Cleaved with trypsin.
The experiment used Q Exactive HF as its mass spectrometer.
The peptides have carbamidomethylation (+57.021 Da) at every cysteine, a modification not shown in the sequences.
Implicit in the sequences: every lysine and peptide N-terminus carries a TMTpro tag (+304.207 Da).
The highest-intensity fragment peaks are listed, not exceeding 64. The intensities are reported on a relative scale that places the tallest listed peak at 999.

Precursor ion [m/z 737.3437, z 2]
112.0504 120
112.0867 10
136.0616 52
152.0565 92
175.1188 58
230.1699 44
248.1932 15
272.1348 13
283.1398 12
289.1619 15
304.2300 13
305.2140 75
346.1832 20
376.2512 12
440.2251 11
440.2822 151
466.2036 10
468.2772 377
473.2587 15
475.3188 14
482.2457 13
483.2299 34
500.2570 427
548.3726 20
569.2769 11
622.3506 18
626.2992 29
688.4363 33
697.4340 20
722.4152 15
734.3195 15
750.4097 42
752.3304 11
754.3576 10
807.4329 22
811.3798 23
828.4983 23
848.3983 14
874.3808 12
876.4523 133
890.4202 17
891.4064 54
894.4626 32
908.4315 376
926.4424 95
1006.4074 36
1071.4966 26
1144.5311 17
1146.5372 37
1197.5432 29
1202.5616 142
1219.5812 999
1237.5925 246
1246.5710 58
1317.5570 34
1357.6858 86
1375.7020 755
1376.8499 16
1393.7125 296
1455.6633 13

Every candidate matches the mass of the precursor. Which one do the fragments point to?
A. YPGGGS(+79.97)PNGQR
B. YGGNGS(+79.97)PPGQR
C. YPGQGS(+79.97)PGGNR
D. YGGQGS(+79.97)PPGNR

Choice C (YPGQGS(+79.97)PGGNR). In terms of matched b and y ions, the counts are 4 for A, 3 for B, 9 for C and 5 for D.

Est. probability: 99%
What each peak is: 112.0867 = Imm-R-NH3, 175.1188 = y1, 272.1348 = y2-NH3, 283.1398 = internal PGQ, 289.1619 = y2, 305.2140 = tag ion, 346.1832 = y3, 440.2822 = a1, 468.2772 = b1, 483.2299 = y5-NH3, 500.2570 = y5, 569.2769 = y6-H3PO4, 622.3506 = b3, 626.2992 = y7-H3PO4, 722.4152 = a4, 750.4097 = b4, 754.3576 = y8-H3PO4, 807.4329 = b5, 811.3798 = y9-H3PO4, 876.4523 = b6-H3PO4, 908.4315 = y10-H3PO4, 1006.4074 = y10